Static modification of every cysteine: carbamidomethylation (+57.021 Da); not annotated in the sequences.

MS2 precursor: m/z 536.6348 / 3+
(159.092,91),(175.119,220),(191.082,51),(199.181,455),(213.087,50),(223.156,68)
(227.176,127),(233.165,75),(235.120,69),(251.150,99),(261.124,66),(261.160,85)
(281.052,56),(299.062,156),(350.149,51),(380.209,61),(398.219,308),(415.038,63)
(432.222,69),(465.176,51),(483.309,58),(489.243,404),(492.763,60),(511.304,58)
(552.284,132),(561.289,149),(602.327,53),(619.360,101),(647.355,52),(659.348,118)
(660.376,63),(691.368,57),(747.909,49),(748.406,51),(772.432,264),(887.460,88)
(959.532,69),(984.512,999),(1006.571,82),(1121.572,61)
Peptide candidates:
#1 ILFLHPDLGIGGAER	confident
Mods: none | Elemental formula: C74H118N20O20 | Precursor error: -0.3 ppm | Explained intensity: 82% | Bonds covered: 11 of 14 | Source protein: Alpha-1,3/1,6-mannosyltransferase ALG2 (101737122, A0A8R1WKV1) | Neutral mass: 1606.883 Da | Residues whose order the peaks leave open: F3-L4, G12-E14
Peak labels: 175.12 is y1+, 199.18 is a2+, 213.09 is int PD, 223.16 is int LH-CO, 227.18 is b2+, 233.17 is int LF-CO, 235.12 is int HP, 251.15 is int LH, 261.16 is int LF, 350.15 is int HPD, 398.22 is int FLH, 432.22 is y4+, 489.24 is y5+, 492.76 is y10++, 511.30 is int LFLH, 552.28 is y11-H2O++, 561.29 is y11++, 602.33 is y6+, 659.35 is y7+, 691.37 is y13++, 747.91 is y14++, 748.41 is y14++ iso1, 772.43 is y8+, 887.46 is y9+, 984.51 is y10+, 1006.57 is b9+, 1121.57 is y11+

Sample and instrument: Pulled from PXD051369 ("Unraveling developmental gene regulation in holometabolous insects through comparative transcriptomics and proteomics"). The origin of the sample is Bombyx mori. Conditions of this sample: material: whole animal; time: egg, freshly laid (white); stage: egg. The protein sample was treated with trypsin for digestion. The spectra come from Orbitrap Exploris 480, and fragmentation was by HCD.